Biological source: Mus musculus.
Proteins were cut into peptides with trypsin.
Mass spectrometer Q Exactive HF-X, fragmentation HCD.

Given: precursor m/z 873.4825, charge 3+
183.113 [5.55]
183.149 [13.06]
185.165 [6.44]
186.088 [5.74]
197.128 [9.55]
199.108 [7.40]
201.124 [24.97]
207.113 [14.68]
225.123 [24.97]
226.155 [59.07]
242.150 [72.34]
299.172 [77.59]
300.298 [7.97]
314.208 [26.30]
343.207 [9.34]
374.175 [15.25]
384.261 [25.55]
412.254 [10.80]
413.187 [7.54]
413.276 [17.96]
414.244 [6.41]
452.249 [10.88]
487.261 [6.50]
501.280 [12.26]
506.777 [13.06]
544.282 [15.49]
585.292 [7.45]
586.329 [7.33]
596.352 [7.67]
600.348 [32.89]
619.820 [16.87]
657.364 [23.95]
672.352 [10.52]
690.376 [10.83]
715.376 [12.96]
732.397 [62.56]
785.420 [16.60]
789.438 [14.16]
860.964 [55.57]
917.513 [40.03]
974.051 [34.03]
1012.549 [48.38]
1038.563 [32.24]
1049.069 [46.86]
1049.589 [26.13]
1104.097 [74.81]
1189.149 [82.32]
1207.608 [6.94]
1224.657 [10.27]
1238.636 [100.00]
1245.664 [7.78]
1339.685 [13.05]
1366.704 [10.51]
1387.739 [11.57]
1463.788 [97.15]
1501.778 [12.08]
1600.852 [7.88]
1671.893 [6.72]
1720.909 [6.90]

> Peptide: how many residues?
Peptide length = 25 residues.

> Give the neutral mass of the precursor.
Neutral mass: 2617.426 Da; formula: (m/z − 1.00728) × 3.

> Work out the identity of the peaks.
343.207 y3+; 414.244 y4+; 501.280 y5+; 600.348 y6+; 715.376 y7+; 1012.549 y10+; 506.777 y10++; 1238.636 y12+; 619.820 y12++; 1463.788 y14+; 732.397 y14++; 1720.909 y17+; 860.964 y17++; 917.513 y18++; 974.051 y19++; 1038.563 y20++; 1104.097 y21++; 1189.149 y23++; 242.150 b2+; 299.172 b3+; 412.254 b4+; 785.420 b7+; 225.123 b2-NH3+; 384.261 a4+; 183.113 internal SI-H2O; 186.088 internal QG; 197.128 internal PV; 201.124 internal SI; 226.155 internal PK; 374.175 internal IME; 452.249 internal PKPE; 487.261 internal IMEL

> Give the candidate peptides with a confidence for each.
LQGIMELLGSIPKPEPVTDVSAPAR - 99%

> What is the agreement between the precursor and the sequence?
The theoretical m/z is 873.4789, which gives an error of +4.1 ppm.

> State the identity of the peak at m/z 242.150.
m/z 242.150: b2+, the first 2 residues (LQ), charge 1+.

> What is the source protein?
Intermembrane lipid transfer protein VPS13A (Vps13a, Q5H8C4), residues 780 to 804.

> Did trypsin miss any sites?
No missed sites.